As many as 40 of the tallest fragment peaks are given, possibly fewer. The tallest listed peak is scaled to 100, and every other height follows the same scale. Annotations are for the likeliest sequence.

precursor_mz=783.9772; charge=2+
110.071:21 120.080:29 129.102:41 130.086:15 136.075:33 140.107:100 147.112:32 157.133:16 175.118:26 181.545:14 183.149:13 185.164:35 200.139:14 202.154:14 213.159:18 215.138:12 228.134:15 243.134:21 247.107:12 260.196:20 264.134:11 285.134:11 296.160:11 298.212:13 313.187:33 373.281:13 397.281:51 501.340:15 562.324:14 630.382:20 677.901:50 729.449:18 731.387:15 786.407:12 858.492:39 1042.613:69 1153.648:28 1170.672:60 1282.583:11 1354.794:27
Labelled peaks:
147.112: y1 +K
260.196: y2 +I
373.281: y3 +L
501.340: y4 +Q
630.382: y5 +E
729.449: y6 +V
858.492: y7 +E
1042.613: y8 +K[Propionyl]
1170.672: y9 +Q
1354.794: y10 +K[Propionyl]
677.901: y10++
213.159: b2 +VL
397.281: b3 +K[Propionyl]
129.102: y1-H2O
130.086: y1-NH3
1153.648: y9-NH3
185.164: a2
298.212: internal LK[Propionyl]
313.187: internal K[Propionyl]Q
Peptide call: VLK[Propionyl]QK[Propionyl]EVEQLIK, probability 90%
Elemental formula: C72H127N17O21
Theoretical neutral mass: 1565.9392 Da
Bonds covered: 10 of 11
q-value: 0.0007
Protein match: Proteasome subunit alpha type-4 (PSMA4, P25789)
Observed mass: 1565.940 Da

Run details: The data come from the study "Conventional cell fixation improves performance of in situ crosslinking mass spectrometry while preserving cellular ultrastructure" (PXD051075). Species listed for the study: Escherichia coli and Homo sapiens. Sample conditions: strain: A549; material: cells; treatment: no fixation; dose: 1 mM labeling reagent; time: 30 min labeling; medium: Ham's F-12K with 10% FBS. Proteins were subjected to digestion with trypsin. Spectra were recorded on Orbitrap Eclipse using HCD fragmentation.